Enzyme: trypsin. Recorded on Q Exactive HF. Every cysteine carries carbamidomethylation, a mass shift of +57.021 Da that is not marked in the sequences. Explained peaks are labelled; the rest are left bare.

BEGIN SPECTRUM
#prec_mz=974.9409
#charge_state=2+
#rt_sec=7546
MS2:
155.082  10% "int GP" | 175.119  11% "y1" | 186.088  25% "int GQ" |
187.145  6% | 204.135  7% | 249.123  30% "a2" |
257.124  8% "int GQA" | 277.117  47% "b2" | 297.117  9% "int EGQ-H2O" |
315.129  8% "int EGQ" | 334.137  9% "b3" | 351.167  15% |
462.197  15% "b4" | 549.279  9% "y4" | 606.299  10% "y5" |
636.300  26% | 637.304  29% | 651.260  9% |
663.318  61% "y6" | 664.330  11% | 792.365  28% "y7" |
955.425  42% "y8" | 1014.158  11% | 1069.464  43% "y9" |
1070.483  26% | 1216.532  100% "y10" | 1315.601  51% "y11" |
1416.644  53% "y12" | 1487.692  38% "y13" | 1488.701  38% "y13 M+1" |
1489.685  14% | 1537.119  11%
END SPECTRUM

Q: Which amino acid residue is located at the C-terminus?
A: R = arginine.

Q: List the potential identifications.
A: FEGQATVFNYEGGPNYR (0.99)